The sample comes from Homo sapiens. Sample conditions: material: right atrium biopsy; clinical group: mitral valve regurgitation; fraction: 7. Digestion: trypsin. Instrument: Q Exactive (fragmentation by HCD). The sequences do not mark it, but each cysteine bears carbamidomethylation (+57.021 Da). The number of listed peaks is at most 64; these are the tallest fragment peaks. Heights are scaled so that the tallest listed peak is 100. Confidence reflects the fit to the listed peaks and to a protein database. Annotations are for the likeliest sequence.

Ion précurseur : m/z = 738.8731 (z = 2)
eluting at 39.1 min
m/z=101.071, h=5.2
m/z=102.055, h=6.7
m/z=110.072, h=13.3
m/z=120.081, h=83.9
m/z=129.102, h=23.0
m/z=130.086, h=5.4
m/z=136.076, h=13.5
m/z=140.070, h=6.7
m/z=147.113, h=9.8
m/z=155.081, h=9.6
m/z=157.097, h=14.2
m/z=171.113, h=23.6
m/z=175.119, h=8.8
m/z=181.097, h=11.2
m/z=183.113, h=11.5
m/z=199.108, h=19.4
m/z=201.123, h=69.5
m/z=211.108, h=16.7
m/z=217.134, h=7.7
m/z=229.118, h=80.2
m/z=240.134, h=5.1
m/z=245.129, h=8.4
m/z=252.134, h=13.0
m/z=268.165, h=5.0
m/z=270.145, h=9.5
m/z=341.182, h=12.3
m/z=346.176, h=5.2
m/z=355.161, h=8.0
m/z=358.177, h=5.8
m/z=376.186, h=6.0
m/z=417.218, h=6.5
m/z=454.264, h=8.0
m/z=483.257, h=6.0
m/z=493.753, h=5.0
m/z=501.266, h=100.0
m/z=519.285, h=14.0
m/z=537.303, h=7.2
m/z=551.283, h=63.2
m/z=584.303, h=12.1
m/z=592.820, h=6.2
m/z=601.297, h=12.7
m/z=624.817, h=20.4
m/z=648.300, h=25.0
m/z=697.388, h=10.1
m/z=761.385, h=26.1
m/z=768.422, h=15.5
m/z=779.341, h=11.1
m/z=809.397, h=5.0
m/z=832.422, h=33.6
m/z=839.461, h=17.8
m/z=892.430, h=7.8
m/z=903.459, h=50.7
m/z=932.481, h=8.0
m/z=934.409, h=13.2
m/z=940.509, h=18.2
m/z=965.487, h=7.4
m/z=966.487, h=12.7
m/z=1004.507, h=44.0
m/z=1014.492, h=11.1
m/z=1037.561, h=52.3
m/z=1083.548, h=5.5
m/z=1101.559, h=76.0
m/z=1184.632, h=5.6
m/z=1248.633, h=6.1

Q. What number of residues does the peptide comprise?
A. Residues: 14.

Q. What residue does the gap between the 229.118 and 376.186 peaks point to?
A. The gap equals 147.068 and corresponds to phenylalanine (F), which has a residue mass of 147.068.

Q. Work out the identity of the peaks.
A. y1 +K 147.113, y5 501.266, y6 +M(ox) 648.300, y7 +L 761.385, y8 +A 832.422, y9 +A 903.459, y10 +T 1004.507, y11 +P 1101.559, y11++ 551.283, y12 +F 1248.633, y12++ 624.817, b2 +EV 229.118, b3 +F 376.186, y1-H2O 129.102, y1-NH3 130.086, y5-H2O 483.257, y6-CH4SO 584.303, y7-CH4SO 697.388, y8-CH4SO 768.422, y9-CH4SO 839.461, y10-CH4SO 940.509, y10-H2O++ 493.753, y11-CH4SO 1037.561, y11-H2O 1083.548, y11-CH4SO++ 519.285, y12-CH4SO 1184.632, y12-CH4SO++ 592.820, b2-H2O 211.108, b3-H2O 358.177, a1 102.055, a2 201.123, internal PG 155.081, internal PT-CO 171.113, internal PT-H2O 181.097, internal PT 199.108, internal FP-CO 217.134, internal FP 245.129, internal PTA-H2O 252.134, internal PTA 270.145, internal PTAA 341.182, internal FPT 346.176, internal PGAE 355.161, internal PTAAL 454.264, internal PTAALM(ox) 601.297, imm F 120.081

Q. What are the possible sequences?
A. EVFPTAALM(ox)PGAEK, near certain

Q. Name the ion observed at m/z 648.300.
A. Peak m/z 648.300 -> y6: the last 6 residues (MPGAEK), charge 1+.